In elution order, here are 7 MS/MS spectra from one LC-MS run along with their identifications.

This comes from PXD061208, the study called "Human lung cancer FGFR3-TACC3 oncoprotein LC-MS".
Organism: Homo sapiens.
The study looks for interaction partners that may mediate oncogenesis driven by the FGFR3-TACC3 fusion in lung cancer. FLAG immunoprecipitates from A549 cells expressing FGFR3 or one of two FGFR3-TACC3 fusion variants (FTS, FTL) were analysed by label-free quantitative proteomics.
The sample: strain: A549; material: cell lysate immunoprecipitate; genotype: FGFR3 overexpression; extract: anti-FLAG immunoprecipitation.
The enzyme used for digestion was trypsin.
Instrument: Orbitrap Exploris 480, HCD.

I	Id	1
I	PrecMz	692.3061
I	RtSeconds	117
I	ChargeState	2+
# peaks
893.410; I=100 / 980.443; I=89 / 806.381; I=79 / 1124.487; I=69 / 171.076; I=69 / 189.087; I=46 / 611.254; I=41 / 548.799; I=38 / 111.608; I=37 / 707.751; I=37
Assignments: 806.381 [y8], 893.410 [y9], 980.443 [y10], 1124.487 [y12], 189.087 [b2], 171.076 [b2-H2O]
Putative IDs: {"TSAGSSSGTNSSGQR": 0.90}

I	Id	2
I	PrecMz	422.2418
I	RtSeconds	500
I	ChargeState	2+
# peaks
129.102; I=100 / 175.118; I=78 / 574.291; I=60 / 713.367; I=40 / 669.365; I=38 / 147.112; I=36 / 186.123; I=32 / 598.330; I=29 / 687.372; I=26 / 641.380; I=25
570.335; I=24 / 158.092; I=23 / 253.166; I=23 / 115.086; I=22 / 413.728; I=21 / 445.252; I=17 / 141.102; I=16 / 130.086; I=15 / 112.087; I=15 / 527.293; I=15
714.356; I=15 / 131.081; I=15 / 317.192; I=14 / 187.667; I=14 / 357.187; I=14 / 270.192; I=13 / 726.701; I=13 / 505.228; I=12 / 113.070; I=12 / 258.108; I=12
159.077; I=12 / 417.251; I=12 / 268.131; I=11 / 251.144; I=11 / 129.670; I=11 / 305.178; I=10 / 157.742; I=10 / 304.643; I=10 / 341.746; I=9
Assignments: 175.118 [y1], 317.192 [y3], 445.252 [y4], 574.291 [y5], 270.192 [b2], 527.293 [b4], 598.330 [b5], 669.365 [b6], 158.092 [y1-NH3], 713.367 [y6-NH3], 357.187 [y6-NH3 2+], 253.166 [b2-NH3], 570.335 [a5], 413.728 [p-NH3 2+], 258.108 [internal EQ], 112.087 [imm R-NH3]
Putative IDs: {"LREQAAR": 0.98}

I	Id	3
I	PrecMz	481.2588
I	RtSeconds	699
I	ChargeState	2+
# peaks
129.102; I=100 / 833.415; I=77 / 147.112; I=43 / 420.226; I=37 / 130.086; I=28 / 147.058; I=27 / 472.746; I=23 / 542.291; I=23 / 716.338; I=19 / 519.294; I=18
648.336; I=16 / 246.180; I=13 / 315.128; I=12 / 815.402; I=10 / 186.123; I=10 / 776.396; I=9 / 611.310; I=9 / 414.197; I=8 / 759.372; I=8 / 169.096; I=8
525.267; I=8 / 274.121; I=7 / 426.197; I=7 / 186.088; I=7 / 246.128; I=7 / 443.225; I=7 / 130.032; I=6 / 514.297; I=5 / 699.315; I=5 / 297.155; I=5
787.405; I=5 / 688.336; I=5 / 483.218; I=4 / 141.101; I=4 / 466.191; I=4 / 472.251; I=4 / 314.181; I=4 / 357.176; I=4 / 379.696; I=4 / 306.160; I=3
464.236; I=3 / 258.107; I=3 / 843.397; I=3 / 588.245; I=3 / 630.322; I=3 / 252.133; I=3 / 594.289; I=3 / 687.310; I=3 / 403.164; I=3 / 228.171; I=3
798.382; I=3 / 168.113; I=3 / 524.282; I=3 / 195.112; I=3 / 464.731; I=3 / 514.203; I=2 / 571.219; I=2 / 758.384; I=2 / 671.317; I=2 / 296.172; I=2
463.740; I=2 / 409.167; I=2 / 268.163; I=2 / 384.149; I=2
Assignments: 147.112 [y1], 246.180 [y2], 420.226 [y3], 519.294 [y4], 648.336 [y5], 776.396 [y6], 833.415 [y7], 186.123 [b2], 314.181 [b3], 443.225 [b4], 542.291 [b5], 716.338 [b6], 815.402 [b7], 129.102 [y1-H2O], 130.086 [y1-NH3], 228.171 [y2-H2O], 630.322 [y5-H2O], 758.384 [y6-H2O], 759.372 [y6-NH3], 379.696 [y6-H2O 2+], 168.113 [b2-H2O], 169.096 [b2-NH3], 296.172 [b3-H2O], 297.155 [b3-NH3], 426.197 [b4-NH3], 524.282 [b5-H2O], 525.267 [b5-NH3], 699.315 [b6-NH3], 798.382 [b7-NH3], 514.297 [a5], 787.405 [a7], 472.251 [p-H2O 2+], 472.746 [p-NH3 2+], 186.088 [internal GQ], 246.128 [internal VC[+71.0371]-CO], 258.107 [internal QE], 274.121 [internal VC[+71.0371]], 315.128 [internal GQE], 357.176 [internal QEV], 403.164 [internal EVC[+71.0371]], 414.197 [internal GQEV]
Putative IDs: {"KGQEVC[+71.0371]VK": 0.90}

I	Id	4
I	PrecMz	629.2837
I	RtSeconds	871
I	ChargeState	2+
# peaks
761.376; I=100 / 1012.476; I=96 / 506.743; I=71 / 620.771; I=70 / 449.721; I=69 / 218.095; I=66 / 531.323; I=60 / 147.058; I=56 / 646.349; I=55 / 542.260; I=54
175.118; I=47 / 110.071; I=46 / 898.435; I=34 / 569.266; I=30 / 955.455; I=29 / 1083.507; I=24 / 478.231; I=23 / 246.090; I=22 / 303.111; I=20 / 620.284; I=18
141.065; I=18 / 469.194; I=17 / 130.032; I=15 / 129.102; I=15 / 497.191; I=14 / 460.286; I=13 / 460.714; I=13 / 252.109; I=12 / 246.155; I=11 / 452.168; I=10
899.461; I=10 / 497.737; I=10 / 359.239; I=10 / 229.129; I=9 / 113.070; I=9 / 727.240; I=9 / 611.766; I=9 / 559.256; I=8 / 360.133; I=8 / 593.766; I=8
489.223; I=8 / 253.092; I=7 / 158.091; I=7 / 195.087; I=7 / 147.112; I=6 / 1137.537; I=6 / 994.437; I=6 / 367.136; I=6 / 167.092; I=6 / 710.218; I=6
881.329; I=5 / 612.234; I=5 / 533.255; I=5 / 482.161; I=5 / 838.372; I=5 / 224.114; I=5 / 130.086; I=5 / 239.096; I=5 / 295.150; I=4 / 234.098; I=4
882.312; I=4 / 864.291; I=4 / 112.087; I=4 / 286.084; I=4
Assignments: 175.118 [y1], 246.155 [y2], 359.239 [y3], 460.286 [y4], 531.323 [y5], 646.349 [y6], 761.376 [y7], 898.435 [y8], 449.721 [y8 2+], 955.455 [y9], 478.231 [y9 2+], 1012.476 [y10], 506.743 [y10 2+], 1083.507 [y11], 542.260 [y11 2+], 246.090 [b2], 303.111 [b3], 360.133 [b4], 497.191 [b5], 727.240 [b7], 158.091 [y1-NH3], 229.129 [y2-NH3], 497.737 [y10-H2O 2+], 533.255 [y11-H2O 2+], 147.058 [a1], 218.095 [a2], 469.194 [a5], 620.284 [p-H2O 2+], 620.771 [p-NH3 2+], 167.092 [internal GH-CO], 195.087 [internal GH], 252.109 [internal GGH], 253.092 [internal HD], 367.136 [internal GGHD], 110.071 [imm H], 112.087 [imm R-NH3]
Putative IDs: {"C[+71.0371]AGGHDDATLAR": 0.90}

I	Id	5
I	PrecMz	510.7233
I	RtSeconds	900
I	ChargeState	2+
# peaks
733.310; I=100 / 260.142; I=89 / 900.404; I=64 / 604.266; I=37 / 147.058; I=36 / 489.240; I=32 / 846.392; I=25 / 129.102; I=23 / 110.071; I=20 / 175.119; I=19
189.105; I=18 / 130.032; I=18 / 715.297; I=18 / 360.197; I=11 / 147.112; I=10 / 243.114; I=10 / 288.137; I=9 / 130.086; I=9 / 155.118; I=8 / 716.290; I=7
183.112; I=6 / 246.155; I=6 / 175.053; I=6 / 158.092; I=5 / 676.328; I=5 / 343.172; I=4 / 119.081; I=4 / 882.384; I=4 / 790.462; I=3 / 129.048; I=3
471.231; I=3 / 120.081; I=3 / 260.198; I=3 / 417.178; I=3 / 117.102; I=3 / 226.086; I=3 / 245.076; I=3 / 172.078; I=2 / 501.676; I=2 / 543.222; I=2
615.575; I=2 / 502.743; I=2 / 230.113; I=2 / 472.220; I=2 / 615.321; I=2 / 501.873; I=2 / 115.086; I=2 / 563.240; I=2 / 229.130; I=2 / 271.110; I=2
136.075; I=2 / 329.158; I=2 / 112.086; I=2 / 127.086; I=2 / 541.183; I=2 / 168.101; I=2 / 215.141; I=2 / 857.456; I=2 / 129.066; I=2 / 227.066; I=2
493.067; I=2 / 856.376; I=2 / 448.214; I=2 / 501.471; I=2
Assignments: 175.119 [y1], 246.155 [y2], 360.197 [y3], 489.240 [y4], 604.266 [y5], 733.310 [y6], 846.392 [y7], 288.137 [b2], 417.178 [b3], 158.092 [y1-NH3], 229.130 [y2-NH3], 343.172 [y3-NH3], 471.231 [y4-H2O], 715.297 [y6-H2O], 147.058 [a1], 260.142 [a2], 227.066 [internal ED-H2O], 245.076 [internal ED], 112.086 [imm R-NH3]
Putative IDs: {"C[+71.0371]LEDENAR": 0.90}

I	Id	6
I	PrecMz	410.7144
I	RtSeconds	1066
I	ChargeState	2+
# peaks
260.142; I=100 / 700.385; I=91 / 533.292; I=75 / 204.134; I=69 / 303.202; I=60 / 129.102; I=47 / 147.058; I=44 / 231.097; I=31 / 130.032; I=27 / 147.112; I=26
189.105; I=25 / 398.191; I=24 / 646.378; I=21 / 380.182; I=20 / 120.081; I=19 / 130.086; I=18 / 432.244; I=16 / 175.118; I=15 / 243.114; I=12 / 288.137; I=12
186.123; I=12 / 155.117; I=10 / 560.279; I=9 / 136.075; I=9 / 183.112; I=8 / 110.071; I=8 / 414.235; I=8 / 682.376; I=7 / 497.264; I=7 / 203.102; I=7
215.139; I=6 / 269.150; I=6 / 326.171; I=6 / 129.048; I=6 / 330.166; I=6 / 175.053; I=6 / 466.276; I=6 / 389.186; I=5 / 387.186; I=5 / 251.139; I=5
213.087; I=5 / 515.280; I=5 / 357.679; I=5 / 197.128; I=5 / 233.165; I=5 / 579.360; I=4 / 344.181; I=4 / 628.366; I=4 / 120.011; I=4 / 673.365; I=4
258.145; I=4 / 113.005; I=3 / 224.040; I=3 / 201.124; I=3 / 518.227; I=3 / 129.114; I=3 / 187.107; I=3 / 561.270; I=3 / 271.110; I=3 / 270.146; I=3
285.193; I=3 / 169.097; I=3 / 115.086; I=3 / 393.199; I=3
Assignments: 147.112 [y1], 204.134 [y2], 303.202 [y3], 432.244 [y4], 533.292 [y5], 646.378 [y6], 288.137 [b2], 389.186 [b3], 518.227 [b4], 129.102 [y1-H2O], 130.086 [y1-NH3], 186.123 [y2-H2O], 187.107 [y2-NH3], 285.193 [y3-H2O], 414.235 [y4-H2O], 515.280 [y5-H2O], 258.145 [y5-H2O 2+], 628.366 [y6-H2O], 147.058 [a1], 260.142 [a2], 197.128 [internal LT-H2O], 203.102 [internal TE-CO], 213.087 [internal TE-H2O], 215.139 [internal LT], 231.097 [internal TE], 326.171 [internal LTE-H2O], 330.166 [internal TEV], 344.181 [internal LTE], 387.186 [internal TEVG]
Putative IDs: {"C[+71.0371]LTEVGK": 0.90}

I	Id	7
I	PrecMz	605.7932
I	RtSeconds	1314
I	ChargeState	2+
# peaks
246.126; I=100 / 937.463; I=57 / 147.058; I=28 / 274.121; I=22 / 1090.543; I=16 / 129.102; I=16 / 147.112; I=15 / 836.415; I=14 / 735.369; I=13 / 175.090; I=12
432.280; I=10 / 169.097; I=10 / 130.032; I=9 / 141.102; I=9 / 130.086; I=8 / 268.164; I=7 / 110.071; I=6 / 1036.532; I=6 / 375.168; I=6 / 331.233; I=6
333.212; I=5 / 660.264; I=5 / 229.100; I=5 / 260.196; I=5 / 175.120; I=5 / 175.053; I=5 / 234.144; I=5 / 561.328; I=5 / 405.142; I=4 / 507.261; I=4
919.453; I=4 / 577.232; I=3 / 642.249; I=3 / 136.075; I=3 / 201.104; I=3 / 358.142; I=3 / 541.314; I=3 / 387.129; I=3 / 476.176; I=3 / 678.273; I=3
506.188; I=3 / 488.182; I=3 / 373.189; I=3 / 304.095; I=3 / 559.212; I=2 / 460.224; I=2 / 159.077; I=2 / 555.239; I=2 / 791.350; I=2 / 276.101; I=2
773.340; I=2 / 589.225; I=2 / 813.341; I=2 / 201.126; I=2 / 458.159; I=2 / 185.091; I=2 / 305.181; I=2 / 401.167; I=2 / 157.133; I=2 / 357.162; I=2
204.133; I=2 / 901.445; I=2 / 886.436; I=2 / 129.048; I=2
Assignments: 147.112 [y1], 260.196 [y2], 331.233 [y3], 432.280 [y4], 561.328 [y5], 735.369 [y6], 836.415 [y7], 937.463 [y8], 1036.532 [y9], 274.121 [b2], 375.168 [b3], 129.102 [y1-H2O], 130.086 [y1-NH3], 919.453 [y8-H2O], 147.058 [a1], 246.126 [a2], 276.101 [internal TC[+71.0371]], 304.095 [internal C[+71.0371]E], 387.129 [internal TC[+71.0371]E-H2O], 405.142 [internal TC[+71.0371]E], 476.176 [internal C[+71.0371]ETA], 506.188 [internal TTC[+71.0371]E]
Putative IDs: {"C[+71.0371]VTTC[+71.0371]ETALK": 0.90}